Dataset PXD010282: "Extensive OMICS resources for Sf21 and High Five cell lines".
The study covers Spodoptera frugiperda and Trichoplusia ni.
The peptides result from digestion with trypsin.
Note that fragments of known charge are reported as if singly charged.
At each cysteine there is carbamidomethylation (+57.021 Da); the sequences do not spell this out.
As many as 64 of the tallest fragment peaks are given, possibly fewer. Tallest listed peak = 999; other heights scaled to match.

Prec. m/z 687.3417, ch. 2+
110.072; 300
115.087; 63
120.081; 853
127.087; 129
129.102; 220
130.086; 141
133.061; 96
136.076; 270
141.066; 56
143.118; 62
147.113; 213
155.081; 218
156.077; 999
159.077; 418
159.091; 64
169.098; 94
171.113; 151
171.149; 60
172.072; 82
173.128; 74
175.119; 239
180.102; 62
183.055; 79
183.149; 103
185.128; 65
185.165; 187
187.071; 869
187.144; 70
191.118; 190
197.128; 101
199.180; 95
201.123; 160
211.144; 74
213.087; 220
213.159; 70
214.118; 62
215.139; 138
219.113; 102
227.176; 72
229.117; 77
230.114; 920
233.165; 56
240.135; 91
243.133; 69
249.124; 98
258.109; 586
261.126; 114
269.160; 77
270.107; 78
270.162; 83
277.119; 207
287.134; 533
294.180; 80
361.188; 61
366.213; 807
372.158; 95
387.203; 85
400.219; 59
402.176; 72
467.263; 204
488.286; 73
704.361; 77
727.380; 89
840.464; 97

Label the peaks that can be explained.
110.072 (Imm-H), 120.081 (Imm-F), 156.077 (y1), 159.077 (a2), 183.149 (internal-PL-CO), 187.071 (b2), 187.144 (internal-LT-CO), 191.118 (internal-AF-CO), 197.128 (internal-LT-H2O), 211.144 (internal-PL), 215.139 (internal-LT), 219.113 (internal-AF), 230.114 (a3), 243.133 (internal-EL), 249.124 (internal-FE-CO), 258.109 (b3), 261.126 (internal-LM[Oxidation]), 269.160 (y2), 277.119 (internal-FE), 366.213 (y3), 467.263 (y4), 727.380 (y6), 840.464 (y7)

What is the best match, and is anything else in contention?
DAAFELM[Oxidation]LTPLH
Certainty: firm, 99%

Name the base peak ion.
The peak at m/z 156.077 is y1: the last residue (H), charge 1+.

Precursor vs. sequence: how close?
The calculated m/z comes out at 687.3421, for an error of -0.6 ppm.